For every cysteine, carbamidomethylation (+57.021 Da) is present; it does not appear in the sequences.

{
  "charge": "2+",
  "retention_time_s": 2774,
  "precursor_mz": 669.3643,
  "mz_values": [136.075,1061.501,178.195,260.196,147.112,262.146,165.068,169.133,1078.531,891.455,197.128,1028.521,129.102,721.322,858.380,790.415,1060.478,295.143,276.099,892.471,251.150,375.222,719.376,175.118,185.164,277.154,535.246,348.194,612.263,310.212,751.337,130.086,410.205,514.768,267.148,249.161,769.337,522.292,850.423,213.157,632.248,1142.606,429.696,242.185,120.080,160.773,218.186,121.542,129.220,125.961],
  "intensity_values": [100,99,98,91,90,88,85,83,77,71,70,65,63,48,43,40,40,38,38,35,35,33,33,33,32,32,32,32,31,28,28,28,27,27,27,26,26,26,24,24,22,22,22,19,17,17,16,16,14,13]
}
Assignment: PVLHTACALDIK - confident, 99%
Mass error: -2.4 ppm
Share of listed intensity explained: 40%
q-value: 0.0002
Observed mass: 1336.714 Da
Peptide ends: one end was not made by the enzyme
Residues the ladder does not order: P1-V2, C7-A8
Ions assigned: {"y2": 260.196, "y1": 147.112, "a2": 169.133, "b10": 1078.531, "y8": 891.455, "b2": 197.128, "y9": 1028.521, "y1-18": 129.102, "y7": 790.415, "y3": 375.222, "y6": 719.376, "b3": 310.212, "y1-17": 130.086, "y9^2": 514.768, "b8": 850.423, "y2-18": 242.185}

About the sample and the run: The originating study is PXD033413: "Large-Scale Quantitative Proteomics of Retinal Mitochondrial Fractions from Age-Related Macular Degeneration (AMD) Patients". Sampled organism(s): Homo sapiens. The sample: material: retinal pigment epithelium, organelle-enriched fraction; clinical group: early AMD (Minnesota Grading System stage 2). The proteins had been digested by trypsin. Which instrument? Orbitrap Fusion Lumos.